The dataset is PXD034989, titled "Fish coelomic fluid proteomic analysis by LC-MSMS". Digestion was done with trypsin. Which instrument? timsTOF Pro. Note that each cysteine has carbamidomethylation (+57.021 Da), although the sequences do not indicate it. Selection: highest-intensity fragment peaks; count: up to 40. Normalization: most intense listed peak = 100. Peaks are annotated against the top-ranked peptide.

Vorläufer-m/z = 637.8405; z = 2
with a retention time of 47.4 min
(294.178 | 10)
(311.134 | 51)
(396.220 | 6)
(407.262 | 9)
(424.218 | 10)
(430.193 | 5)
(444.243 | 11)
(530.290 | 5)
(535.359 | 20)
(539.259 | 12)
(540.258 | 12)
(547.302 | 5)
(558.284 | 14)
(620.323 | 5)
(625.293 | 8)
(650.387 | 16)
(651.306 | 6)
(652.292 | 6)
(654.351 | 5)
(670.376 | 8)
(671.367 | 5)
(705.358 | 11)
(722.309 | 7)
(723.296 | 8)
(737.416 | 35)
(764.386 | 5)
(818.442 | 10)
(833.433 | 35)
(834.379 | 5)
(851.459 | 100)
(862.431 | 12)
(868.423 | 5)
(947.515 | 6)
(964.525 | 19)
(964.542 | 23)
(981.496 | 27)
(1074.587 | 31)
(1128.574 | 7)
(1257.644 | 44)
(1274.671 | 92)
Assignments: 294.18 y2 +FK, 407.26 y3 +L, 535.36 y4 +K, 650.39 y5 +D, 737.42 y6 +S, 851.46 y7 +N, 964.54 y8 +L, 311.13 b3 +(pyro)-QAQ, 424.22 b4 +L, 625.29 b6 +NS, 981.50 b9 +DKL, 1128.57 b10 +F, 947.52 y8-17, 1074.59 y9-18, 722.31 b7-18, 723.30 b7-17, 396.22 a4, 1274.67 p, 430.19 LNSD internal, 444.24 SDKL internal
First choice: (pyro)-QAQLNSDKLFK
ID confidence: very high
Next best: -
Formula: C57H91N15O18; Calculated monoisotopic mass: 1273.6667 Da; Mass error: -0.2 ppm; Cleavages seen: 8 of 10; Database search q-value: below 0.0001